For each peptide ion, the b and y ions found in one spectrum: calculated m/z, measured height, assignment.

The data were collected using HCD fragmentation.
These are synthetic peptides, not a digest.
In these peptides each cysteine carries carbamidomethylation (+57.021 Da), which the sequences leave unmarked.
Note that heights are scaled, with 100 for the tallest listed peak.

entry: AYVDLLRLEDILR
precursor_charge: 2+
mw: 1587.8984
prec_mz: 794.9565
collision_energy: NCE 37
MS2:
- 175.119[76%] (y_1)
- 235.108[44%] (b_2)
- 288.203[8%] (y_2)
- 334.176[5%] (b_3)
- 401.287[100%] (y_3)
- 449.203[17%] (b_4)
- 514.317[5%] (y_8^2+)
- 516.314[12%] (y_4)
- 562.287[5%] (b_5)
- 570.859[69%] (y_9^2+)
- 628.372[5%] (y_10^2+)
- 645.357[9%] (y_5)
- 675.371[2%] (b_6)
- 677.906[3%] (y_11^2+)
- 758.441[23%] (y_6)
- 759.438[8%] (y_12^2+)
- 831.472[9%] (b_7)
- 1073.599[10%] (b_9)
- 1188.626[93%] (b_10)
- 1301.710[13%] (b_11)
- 1414.794[7%] (b_12)

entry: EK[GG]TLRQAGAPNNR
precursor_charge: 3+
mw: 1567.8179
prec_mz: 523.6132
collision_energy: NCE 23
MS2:
- 250.632[29%] (y_4^2+)
- 286.151[4%] (y_5^2+)
- 350.180[2%] (y_7^2+)
- 371.714[7%] (b_5^2+)
- 372.188[16%] (b_2)
- 403.205[2%] (y_3)
- 414.210[3%] (y_8^2+)
- 435.743[10%] (b_6^2+)
- 471.262[40%] (b_7^2+)
- 473.235[5%] (b_3)
- 492.260[26%] (y_9^2+)
- 499.773[11%] (b_8^2+)
- 500.258[97%] (y_4)
- 535.291[48%] (b_9^2+)
- 548.802[18%] (y_10^2+)
- 571.295[12%] (y_5)
- 586.320[1%] (b_4)
- 599.326[100%] (y_11^2+)
- 628.316[65%] (y_6)
- 699.353[14%] (y_7)
- 720.395[2%] (y_12^2+)
- 742.421[2%] (b_5)
- 827.412[6%] (y_8)
- 998.538[1%] (b_8)
- 1069.575[4%] (b_9)

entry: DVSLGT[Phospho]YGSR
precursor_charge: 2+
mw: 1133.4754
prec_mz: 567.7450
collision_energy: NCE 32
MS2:
- 175.119[29%] (y_1)
- 215.103[92%] (b_2)
- 302.135[57%] (b_3)
- 319.172[44%] (y_3)
- 417.181[23%] (y_7^2+)
- 460.697[11%] (y_8^2+)
- 482.236[57%] (y_4)
- 720.271[60%] (y_6)
- 833.355[33%] (y_7)
- 920.387[100%] (y_8)

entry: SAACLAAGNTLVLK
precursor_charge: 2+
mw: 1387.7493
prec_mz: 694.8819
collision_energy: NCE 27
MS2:
- 147.113[7%] (y_1)
- 159.076[10%] (b_2)
- 230.114[10%] (b_3)
- 260.197[12%] (y_2)
- 359.265[9%] (y_3)
- 390.144[18%] (b_4)
- 472.349[3%] (y_4)
- 503.228[15%] (b_5)
- 573.397[4%] (y_5)
- 574.265[11%] (b_6)
- 580.329[12%] (y_11^2+)
- 615.847[2%] (y_12^2+)
- 645.302[5%] (b_7)
- 687.440[6%] (y_6)
- 744.461[53%] (y_7)
- 815.499[70%] (y_8)
- 886.536[100%] (y_9)
- 917.415[2%] (b_10)
- 999.620[40%] (y_10)
- 1159.650[13%] (y_11)
- 1230.688[3%] (y_12)

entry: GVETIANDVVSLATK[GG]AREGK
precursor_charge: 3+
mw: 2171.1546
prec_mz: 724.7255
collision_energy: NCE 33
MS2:
- 147.113[5%] (y_1)
- 157.097[38%] (b_2)
- 204.134[4%] (y_2)
- 286.140[14%] (b_3)
- 333.177[3%] (y_3)
- 387.187[19%] (b_4)
- 452.254[2%] (y_7^2+)
- 487.773[5%] (y_8^2+)
- 489.278[8%] (y_4)
- 500.271[6%] (b_5)
- 544.315[6%] (y_9^2+)
- 560.315[13%] (y_5)
- 571.309[2%] (b_6)
- 587.831[12%] (y_10^2+)
- 637.365[14%] (y_11^2+)
- 686.899[12%] (y_12^2+)
- 744.412[23%] (y_13^2+)
- 801.434[34%] (y_14^2+)
- 802.453[19%] (y_6)
- 806.931[2%] (b_15^2+)
- 836.952[100%] (y_15^2+)
- 842.449[4%] (b_16^2+)
- 893.495[30%] (y_16^2+)
- 903.501[27%] (y_7)
- 920.500[2%] (b_17^2+)
- 944.018[25%] (y_17^2+)
- 974.538[38%] (y_8)
- 1008.540[20%] (y_18^2+)
- 1087.622[11%] (y_9)
- 1174.654[46%] (y_10)
- 1273.722[30%] (y_11)
- 1372.791[3%] (y_12)
- 1487.818[3%] (y_13)

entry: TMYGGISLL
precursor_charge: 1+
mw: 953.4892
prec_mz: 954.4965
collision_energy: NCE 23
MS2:
- 233.095[2%] (b_2)
- 245.186[3%] (y_2)
- 332.218[6%] (y_3)
- 396.159[5%] (b_3)
- 445.302[5%] (y_4)
- 453.180[5%] (b_4)
- 502.324[8%] (y_5)
- 510.202[23%] (b_5)
- 559.345[25%] (y_6)
- 623.286[100%] (b_6)
- 710.318[63%] (b_7)
- 722.408[59%] (y_7)
- 823.402[78%] (b_8)
- 853.449[3%] (y_8)

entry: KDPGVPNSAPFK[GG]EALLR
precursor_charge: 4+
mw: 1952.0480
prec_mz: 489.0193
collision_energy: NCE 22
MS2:
- 175.119[3%] (y_1)
- 244.129[6%] (b_2)
- 288.203[6%] (y_2)
- 297.666[2%] (b_6^2+)
- 341.182[1%] (b_3)
- 354.687[2%] (b_7^2+)
- 363.213[4%] (y_8^3+)
- 398.203[31%] (b_4)
- 401.287[10%] (y_3)
- 422.256[5%] (y_6^2+)
- 433.722[4%] (b_9^2+)
- 472.324[12%] (y_4)
- 486.268[100%] (y_12^3+)
- 495.790[2%] (y_7^2+)
- 497.272[91%] (b_5)
- 544.317[73%] (y_8^2+)
- 570.649[1%] (y_15^3+)
- 579.835[9%] (y_9^2+)
- 601.367[16%] (y_5)
- 623.351[11%] (y_10^2+)
- 676.852[1%] (b_12^2+)
- 680.373[11%] (y_11^2+)
- 708.367[3%] (b_7)
- 728.899[24%] (y_12^2+)
- 776.891[1%] (b_14^2+)
- 795.400[4%] (b_8)
- 843.505[2%] (y_6)
- 866.437[2%] (b_9)
- 1087.626[3%] (y_8)

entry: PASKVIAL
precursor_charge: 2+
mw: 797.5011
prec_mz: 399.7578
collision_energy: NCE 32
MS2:
- 132.102[100%] (y_1)
- 169.097[57%] (b_2)
- 192.616[2%] (b_4^2+)
- 203.139[89%] (y_2)
- 242.150[8%] (b_5^2+)
- 256.129[24%] (b_3)
- 298.692[13%] (b_6^2+)
- 334.211[6%] (b_7^2+)
- 384.224[78%] (b_4)
- 483.293[76%] (b_5)
- 543.386[7%] (y_5)
- 596.377[26%] (b_6)
- 630.419[22%] (y_6)
- 667.414[18%] (b_7)
- 701.456[22%] (y_7)

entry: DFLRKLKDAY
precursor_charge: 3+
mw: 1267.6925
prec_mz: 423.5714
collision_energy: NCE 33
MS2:
- 182.081[74%] (y_1)
- 253.118[10%] (y_2)
- 263.103[11%] (b_2)
- 368.145[2%] (y_3)
- 387.237[2%] (b_6^2+)
- 447.264[14%] (y_7^2+)
- 451.285[15%] (b_7^2+)
- 496.240[13%] (y_4)
- 503.806[100%] (y_8^2+)
- 508.798[10%] (b_8^2+)
- 532.288[5%] (b_4)
- 544.317[18%] (b_9^2+)
- 577.340[22%] (y_9^2+)
- 609.324[4%] (y_5)
- 660.383[11%] (b_5)
- 737.419[4%] (y_6)
- 773.467[6%] (b_6)
- 901.562[6%] (b_7)
- 1016.589[2%] (b_8)

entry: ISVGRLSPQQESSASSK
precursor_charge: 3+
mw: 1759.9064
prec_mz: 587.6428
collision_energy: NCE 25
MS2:
- 147.113[1%] (y_1)
- 201.123[26%] (b_2)
- 234.145[1%] (y_2)
- 321.177[2%] (y_3)
- 357.213[3%] (b_4)
- 392.214[2%] (y_4)
- 405.745[1%] (b_8^2+)
- 412.193[3%] (y_8^2+)
- 469.775[8%] (b_9^2+)
- 479.246[3%] (y_5)
- 513.314[3%] (b_5)
- 524.749[25%] (y_10^2+)
- 533.804[10%] (b_10^2+)
- 566.278[16%] (y_6)
- 568.265[3%] (y_11^2+)
- 598.325[6%] (b_11^2+)
- 626.398[3%] (b_6)
- 641.841[1%] (b_12^2+)
- 695.321[18%] (y_7)
- 713.430[20%] (b_7)
- 731.368[35%] (y_14^2+)
- 780.902[89%] (y_15^2+)
- 823.379[19%] (y_8)
- 824.418[100%] (y_16^2+)
- 938.542[7%] (b_9)
- 951.438[2%] (y_9)
- 1048.491[4%] (y_10)

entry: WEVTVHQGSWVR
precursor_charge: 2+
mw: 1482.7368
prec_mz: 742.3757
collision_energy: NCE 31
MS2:
- 175.119[22%] (y_1)
- 274.187[4%] (y_2)
- 316.129[62%] (b_2)
- 415.198[11%] (b_3)
- 435.222[29%] (y_7^2+)
- 460.267[4%] (y_3)
- 484.757[7%] (y_8^2+)
- 516.245[5%] (b_4)
- 535.281[12%] (y_9^2+)
- 547.299[5%] (y_4)
- 584.815[31%] (y_10^2+)
- 604.320[34%] (y_5)
- 649.336[12%] (y_11^2+)
- 732.379[48%] (y_6)
- 752.373[7%] (b_6)
- 869.438[100%] (y_7)
- 880.431[4%] (b_7)
- 968.506[35%] (y_8)
- 1069.554[49%] (y_9)
- 1168.622[38%] (y_10)
- 1297.665[9%] (y_11)
- 1309.632[4%] (b_11)

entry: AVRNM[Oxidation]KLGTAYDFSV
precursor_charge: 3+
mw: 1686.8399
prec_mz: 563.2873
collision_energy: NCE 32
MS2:
- 118.086[59%] (y_1)
- 171.113[5%] (b_2)
- 205.118[63%] (y_2)
- 327.214[9%] (b_3)
- 352.187[1%] (y_3)
- 358.697[2%] (b_6^2+)
- 415.239[5%] (b_7^2+)
- 441.257[3%] (b_4)
- 443.750[2%] (b_8^2+)
- 494.274[4%] (b_9^2+)
- 529.792[16%] (b_10^2+)
- 588.292[11%] (b_5)
- 611.324[13%] (b_11^2+)
- 668.838[100%] (b_12^2+)
- 716.387[5%] (b_6)
- 742.372[9%] (b_13^2+)
- 785.888[5%] (b_14^2+)
- 829.471[5%] (b_7)
- 886.493[2%] (b_8)
- 1058.578[1%] (b_10)
- 1221.641[1%] (b_11)

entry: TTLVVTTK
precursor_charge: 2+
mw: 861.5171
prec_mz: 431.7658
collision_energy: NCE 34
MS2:
- 147.113[39%] (y_1)
- 203.103[49%] (b_2)
- 248.160[56%] (y_2)
- 316.187[5%] (b_3)
- 349.208[100%] (y_3)
- 415.255[5%] (b_4)
- 448.277[86%] (y_4)
- 514.324[3%] (b_5)
- 547.345[93%] (y_5)
- 660.429[90%] (y_6)
- 761.477[16%] (y_7)

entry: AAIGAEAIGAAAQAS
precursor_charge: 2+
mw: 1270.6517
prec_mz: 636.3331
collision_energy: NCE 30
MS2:
- 106.050[28%] (y_1)
- 143.081[23%] (b_2)
- 177.087[63%] (y_2)
- 256.166[26%] (b_3)
- 305.146[24%] (y_3)
- 313.187[29%] (b_4)
- 376.183[21%] (y_4)
- 384.224[41%] (b_5)
- 447.220[23%] (y_5)
- 513.267[55%] (b_6)
- 518.257[4%] (y_6)
- 575.278[19%] (y_7)
- 584.304[100%] (b_7)
- 688.362[6%] (y_8)
- 697.388[39%] (b_8)
- 754.409[37%] (b_9)
- 825.446[58%] (b_10)
- 896.484[65%] (b_11)
- 967.521[15%] (b_12)
- 1016.501[6%] (y_12)
- 1095.579[4%] (b_13)